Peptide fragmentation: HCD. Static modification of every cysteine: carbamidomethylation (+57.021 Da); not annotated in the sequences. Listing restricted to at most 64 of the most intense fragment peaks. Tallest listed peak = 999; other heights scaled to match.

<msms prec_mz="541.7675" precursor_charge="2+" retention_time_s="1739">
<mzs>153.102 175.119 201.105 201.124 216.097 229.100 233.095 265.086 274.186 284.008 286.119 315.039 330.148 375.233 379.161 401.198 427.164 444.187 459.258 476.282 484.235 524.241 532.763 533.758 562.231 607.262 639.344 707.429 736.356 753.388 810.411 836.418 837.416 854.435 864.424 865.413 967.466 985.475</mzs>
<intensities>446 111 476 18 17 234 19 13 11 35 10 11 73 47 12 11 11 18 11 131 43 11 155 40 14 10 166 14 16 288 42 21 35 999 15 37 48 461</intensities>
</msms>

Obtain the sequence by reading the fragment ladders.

The precursor is at m/z 541.7675, its charge is 2+, and its neutral mass is 1081.520 Da.

y ladder from the C-terminus, baseline water + proton = 19.018:
y1 175.119: +156.101 = R
y2 274.186: +99.067 = V
y3 375.233: +101.047 = T
y4 476.282: +101.049 = T
y5 639.344: +163.062 = Y
y6 753.388: +114.044 = N
y7 854.435: +101.047 = T
y8 985.475: +131.040 = M
Interval from the last y ion to the full peptide (MH+): 97.05 = P

The b series goes from the N-terminus, and its starting value is a proton (1.007):
b2 229.100: +228.093 = tentatively D + L/I, or E + V, or M + P, or N + N, order unknown
b3 330.148: +101.048 = T
b4 444.187: +114.039 = N

The matched peptide reads PMTNYTTVR and has a calculated mass of 1081.523 Da.

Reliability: near certain, 99%
Peak labels: y1 +R (175.119); y2 +V (274.186); y3 +T (375.233); y4 +T (476.282); y5 +Y (639.344); y6 +N (753.388); y7 +T (854.435); y8 +M (985.475); b2 +PM (229.100); b3 +T (330.148); b4 +N (444.187); y4-NH3 (459.258); y6-NH3 (736.356); y7-H2O (836.418); y7-NH3 (837.416); y8-H2O (967.466); y8-H2O++ (484.235); b4-NH3 (427.164); a2 (201.105); precursor-H2O++ (532.763); int(TV) (201.124); int(TN) (216.097); int(MT) (233.095); int(TNY) (379.161)